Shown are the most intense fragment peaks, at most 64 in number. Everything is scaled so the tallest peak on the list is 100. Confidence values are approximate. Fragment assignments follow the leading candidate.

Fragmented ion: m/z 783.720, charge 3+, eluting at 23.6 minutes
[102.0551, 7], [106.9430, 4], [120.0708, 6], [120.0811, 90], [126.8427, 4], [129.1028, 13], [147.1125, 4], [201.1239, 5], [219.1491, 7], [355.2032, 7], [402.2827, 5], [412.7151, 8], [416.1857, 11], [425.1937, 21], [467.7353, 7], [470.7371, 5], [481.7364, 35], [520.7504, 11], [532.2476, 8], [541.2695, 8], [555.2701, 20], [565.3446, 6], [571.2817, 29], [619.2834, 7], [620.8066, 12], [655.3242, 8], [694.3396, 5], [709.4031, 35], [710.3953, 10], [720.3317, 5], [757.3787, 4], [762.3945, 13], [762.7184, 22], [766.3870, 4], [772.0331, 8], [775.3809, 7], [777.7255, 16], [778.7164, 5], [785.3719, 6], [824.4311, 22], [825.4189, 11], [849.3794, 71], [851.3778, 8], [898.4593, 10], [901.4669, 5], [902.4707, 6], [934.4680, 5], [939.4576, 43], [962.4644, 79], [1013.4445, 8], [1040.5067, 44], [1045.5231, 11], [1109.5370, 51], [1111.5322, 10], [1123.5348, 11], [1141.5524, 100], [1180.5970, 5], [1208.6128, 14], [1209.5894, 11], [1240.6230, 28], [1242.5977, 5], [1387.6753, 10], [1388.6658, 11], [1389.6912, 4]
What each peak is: y1 +K = 147.1125; y3 +VR = 402.2827; y4 +Y = 565.3446; y6 +GS = 709.4031; y6(2+) = 355.2032; y7 +D = 824.4311; y7(2+) = 412.7151; y8 +D = 939.4576; y9 +T = 1040.5067; y9(2+) = 520.7504; y10 +T = 1141.5524; y10(2+) = 571.2817; y11 +V = 1240.6230; y11(2+) = 620.8066; y12 +F = 1387.6753; y12(2+) = 694.3396; b4 = 532.2476; b5 +S = 619.2834; b7 +SE(me) = 849.3794; b7(2+) = 425.1937; b8 +L = 962.4644; b8(2+) = 481.7364; b9 +F = 1109.5370; b9(2+) = 555.2701; b10 +V = 1208.6128; b11(2+) +T = 655.3242; y1-18 = 129.1028; y10-18 = 1123.5348; b7-18(2+) = 416.1857; b8-64 = 898.4593; a8 = 934.4680; prec-18(3+) = 777.7255; internal VT = 201.1239; imm. E = 102.0551; imm. F = 120.0811
Best candidate: M(ox)REVSSE(me)LFVTTDDGSYVRK (prob. 55%) or M(ox)RE(me)VSSELFVTTDDGSYVRK (prob. 15%) or M(ox)R(me)EVSSELFVTTDDGSYVRK (prob. 10%)
Localization is not certain.
Protein match: Ferredoxin--NADP+ reductase (SAMN02745219_02205, A0A1M6I5J4) | Location: 145-164 | Neutral mass: 2348.138 Da

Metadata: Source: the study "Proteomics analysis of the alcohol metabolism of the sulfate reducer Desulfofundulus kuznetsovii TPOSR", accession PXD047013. The sample was sourced from Desulfofundulus sp. TPOSR. Recorded for this sample: strain: TPOSR (DSM 110707); genome: GCF_011393055.1; material: cells; treatment: lactate (20 mM) as electron donor; time: mid-exponential phase. Protease used: trypsin. Instrument: Orbitrap Exploris 480; fragmentation: HCD.